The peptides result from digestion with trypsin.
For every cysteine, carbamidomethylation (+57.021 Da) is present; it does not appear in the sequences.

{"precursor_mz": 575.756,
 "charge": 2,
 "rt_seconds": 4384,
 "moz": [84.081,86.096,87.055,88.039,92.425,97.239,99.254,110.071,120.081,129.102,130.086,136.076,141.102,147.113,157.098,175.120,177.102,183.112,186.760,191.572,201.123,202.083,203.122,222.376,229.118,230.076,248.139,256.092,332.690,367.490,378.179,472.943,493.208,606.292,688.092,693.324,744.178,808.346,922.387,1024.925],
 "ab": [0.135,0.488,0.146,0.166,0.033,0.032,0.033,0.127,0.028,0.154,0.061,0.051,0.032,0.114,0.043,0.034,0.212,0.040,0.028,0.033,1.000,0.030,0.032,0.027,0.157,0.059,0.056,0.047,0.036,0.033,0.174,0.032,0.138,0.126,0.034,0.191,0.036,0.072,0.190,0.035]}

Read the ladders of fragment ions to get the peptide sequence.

Charge 2+ and m/z 575.756 put the neutral mass of the precursor at 1149.497 Da.

y ions, from the C-terminus, starting at water plus a proton (19.018):
y1 147.113: +128.095 = K
y3 378.179: +231.066 = a gap that could be A + C(+57.02)
y4 493.208: +115.029 = D
y5 606.292: +113.084 = L/I
y6 693.324: +87.032 = S
y7 808.346: +115.022 = D
y8 922.387: +114.041 = N
Delta (MH+ - last y): 228.12 = a gap that could be D + L/I, or E + V

From these steps alone: [228.12 Da]NDSLD[231.066 Da]K. Each L may be isoleucine.

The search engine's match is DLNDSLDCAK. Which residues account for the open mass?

Gap 228.12 -> DL (228.111)
Gap 231.066 -> C(cam)A (231.068)
The peptide's calculated mass is 1149.497 Da.

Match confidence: confident, 99%
Peak labels: a2 (201.123) | imm L/I (86.096) | y6 (693.324) | y8 (922.387) | y3 (378.179) | a1 (88.039) | b2 (229.118) | y1-H2O (129.102) | imm N (87.055) | y4 (493.208) | imm K-NH3 (84.081) | y5 (606.292) | y1 (147.113) | y7 (808.346) | y1-NH3 (130.086) | internal-ND (230.076) | internal-ND-CO (202.083)